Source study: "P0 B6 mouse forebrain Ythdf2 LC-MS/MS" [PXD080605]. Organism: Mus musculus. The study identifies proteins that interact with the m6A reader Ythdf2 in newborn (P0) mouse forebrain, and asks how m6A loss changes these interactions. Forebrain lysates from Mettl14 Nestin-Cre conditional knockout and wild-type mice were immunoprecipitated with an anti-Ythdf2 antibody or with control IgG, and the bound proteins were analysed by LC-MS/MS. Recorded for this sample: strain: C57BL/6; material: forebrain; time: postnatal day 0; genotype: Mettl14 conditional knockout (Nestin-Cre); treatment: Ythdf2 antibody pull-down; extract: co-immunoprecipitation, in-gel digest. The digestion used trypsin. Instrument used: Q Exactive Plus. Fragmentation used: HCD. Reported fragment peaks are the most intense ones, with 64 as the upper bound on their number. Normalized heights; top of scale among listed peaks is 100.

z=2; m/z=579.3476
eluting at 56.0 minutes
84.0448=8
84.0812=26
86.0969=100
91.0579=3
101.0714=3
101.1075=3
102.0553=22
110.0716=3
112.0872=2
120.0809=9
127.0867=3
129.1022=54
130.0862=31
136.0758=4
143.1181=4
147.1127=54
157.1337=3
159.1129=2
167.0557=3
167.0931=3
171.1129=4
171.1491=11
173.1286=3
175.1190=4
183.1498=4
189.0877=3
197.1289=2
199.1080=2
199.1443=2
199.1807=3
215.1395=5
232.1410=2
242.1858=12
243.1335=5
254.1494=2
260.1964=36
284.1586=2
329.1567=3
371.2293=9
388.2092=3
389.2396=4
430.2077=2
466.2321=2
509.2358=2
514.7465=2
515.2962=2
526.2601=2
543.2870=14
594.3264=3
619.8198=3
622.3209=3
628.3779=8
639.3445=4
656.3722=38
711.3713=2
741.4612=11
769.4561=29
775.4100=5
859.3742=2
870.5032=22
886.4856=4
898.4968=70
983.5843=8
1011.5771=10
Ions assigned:
147.1127  y1 +K
260.1964  y2 +L
389.2396  y3 +E
543.2870  b4
656.3722  b5 +L
769.4561  b6 +L
898.4968  b7 +E
1011.5771  b8 +L
129.1022  y1-H2O
130.0862  y1-NH3
242.1858  y2-H2O
371.2293  y3-H2O
526.2601  b4-NH3
639.3445  b5-NH3
515.2962  a4
628.3779  a5
741.4612  a6
870.5032  a7
983.5843  a8
215.1395  int LE-CO
243.1335  int LE
84.0448  immonium E-H2O
84.0812  immonium K-NH3
86.0969  immonium L/I
101.1075  immonium K
102.0553  immonium E
112.0872  immonium R-NH3
Interpretation: (+57.02)-SRLELLELK (tentative); SRLE(+57.02)LLELK (doubtful)
The site of the modification is ambiguous.
Measured neutral mass: 1156.681 Da